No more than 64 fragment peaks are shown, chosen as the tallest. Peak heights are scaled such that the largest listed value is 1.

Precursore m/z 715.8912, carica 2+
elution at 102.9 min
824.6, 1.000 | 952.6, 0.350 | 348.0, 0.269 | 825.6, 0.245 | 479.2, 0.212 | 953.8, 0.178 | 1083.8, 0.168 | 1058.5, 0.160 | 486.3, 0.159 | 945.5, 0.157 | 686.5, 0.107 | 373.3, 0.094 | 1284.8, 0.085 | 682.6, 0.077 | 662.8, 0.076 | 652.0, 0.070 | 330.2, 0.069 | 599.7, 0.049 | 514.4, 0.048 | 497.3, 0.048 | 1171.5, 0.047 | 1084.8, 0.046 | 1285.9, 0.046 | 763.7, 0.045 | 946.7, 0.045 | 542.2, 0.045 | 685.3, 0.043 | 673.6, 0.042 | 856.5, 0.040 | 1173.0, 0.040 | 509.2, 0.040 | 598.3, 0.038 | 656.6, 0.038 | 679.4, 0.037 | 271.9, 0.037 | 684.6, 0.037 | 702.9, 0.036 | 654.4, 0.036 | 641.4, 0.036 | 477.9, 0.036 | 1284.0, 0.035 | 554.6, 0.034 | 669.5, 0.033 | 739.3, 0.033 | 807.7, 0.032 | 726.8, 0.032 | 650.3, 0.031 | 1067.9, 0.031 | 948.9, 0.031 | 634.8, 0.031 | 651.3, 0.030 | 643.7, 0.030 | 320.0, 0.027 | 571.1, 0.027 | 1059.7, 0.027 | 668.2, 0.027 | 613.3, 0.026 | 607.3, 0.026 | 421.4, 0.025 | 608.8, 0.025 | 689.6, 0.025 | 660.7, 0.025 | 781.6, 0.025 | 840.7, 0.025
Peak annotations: y3 +LLK 373.3, y4 +I 486.3, y7 +PQI 824.6, y8 +Q 952.6, y9 +M 1083.8, b3 +[+42.0106]-SSM 348.0, b4 +M 479.2, b5 +Q 607.3, b8 +PQI 945.5, b9 +I 1058.5, y7-NH3 807.7, b3-H2O 330.2, b11 or y11-NH3 1284.8, y7 13C 825.6, b9 13C 1059.7, y9 13C 1084.8
Ranked matches:
* [+42.0106]-SSMMQPQIILLK 99%
Molecular formula: C63H111N15O18S2
Calculated mass: 1429.7673 Da
Error: +0.4 ppm
Explained intensity: 60%
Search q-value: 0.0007
Neutral mass: 1429.768 Da

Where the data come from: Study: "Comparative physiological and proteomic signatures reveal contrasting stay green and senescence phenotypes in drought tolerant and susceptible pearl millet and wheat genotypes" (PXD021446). Organisms in this study: Triticum aestivum and [Pennisetum] glaucum subsp. monodii. Comparative physiological and proteomic study of drought stress responses in drought-tolerant and susceptible genotypes of pearl millet (843-22B, ICTP8203) and wheat (White Fife, TRI 5630). Roots, leaves and seeds were collected from well-watered control and drought-stressed plants with four biological replicates per condition to define stay-green and senescence proteome signatures. Recorded for this sample: extract: total protein, SDS-PAGE pre-fractionated, in-gel tryptic digest. Digest: trypsin. Data were collected with CID fragmentation on LTQ Orbitrap Elite. MS2 resolution: low (0.5 m/z tolerance).